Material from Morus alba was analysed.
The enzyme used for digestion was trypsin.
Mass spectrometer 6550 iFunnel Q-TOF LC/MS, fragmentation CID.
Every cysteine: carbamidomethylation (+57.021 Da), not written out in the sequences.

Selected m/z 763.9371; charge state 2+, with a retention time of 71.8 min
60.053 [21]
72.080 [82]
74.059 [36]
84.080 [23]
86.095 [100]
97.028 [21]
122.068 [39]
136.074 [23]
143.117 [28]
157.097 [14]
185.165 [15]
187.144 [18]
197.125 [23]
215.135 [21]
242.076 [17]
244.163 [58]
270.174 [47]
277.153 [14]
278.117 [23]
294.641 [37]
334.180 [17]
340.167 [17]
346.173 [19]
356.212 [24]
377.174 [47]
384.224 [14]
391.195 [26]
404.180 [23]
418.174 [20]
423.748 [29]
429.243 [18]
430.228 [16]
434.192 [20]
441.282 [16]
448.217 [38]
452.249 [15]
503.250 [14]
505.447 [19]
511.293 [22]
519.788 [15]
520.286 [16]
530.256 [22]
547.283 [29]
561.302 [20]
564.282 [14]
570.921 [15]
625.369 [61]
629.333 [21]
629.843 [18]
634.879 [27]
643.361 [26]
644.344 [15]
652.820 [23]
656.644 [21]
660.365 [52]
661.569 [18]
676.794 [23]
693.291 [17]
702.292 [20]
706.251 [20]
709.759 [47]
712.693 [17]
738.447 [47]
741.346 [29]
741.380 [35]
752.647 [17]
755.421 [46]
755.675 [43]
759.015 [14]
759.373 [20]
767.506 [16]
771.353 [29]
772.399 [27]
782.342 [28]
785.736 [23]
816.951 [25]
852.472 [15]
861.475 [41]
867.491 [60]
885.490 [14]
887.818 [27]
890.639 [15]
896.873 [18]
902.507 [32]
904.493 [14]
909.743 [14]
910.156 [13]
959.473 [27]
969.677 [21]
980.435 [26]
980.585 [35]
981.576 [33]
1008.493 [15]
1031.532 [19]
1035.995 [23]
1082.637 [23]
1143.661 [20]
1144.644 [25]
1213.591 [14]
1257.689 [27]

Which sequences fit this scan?
  IGVNYLQ[Deamidated]LPVNAPK [confident, 99%]

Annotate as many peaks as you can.
244.16 = y2, 429.24 = y4, 625.37 = y6, 738.45 = y7, 867.49 = y8, 980.59 = y9, 1143.66 = y10, 1257.69 = y11, 384.22 = b4, 547.28 = b5, 660.37 = b6, 902.51 = b8, 511.29 = y5-17, 530.26 = b5-17, 772.40 = b7-17, 143.12 = a2, 755.42 = precursor-17^2+, 391.20 = internal NYL, 72.08 = immonium V, 84.08 = immonium K-17, 86.10 = immonium L/I, 136.07 = immonium Y

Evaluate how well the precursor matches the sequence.
Theory gives m/z 763.9325; the error is then +6.0 ppm.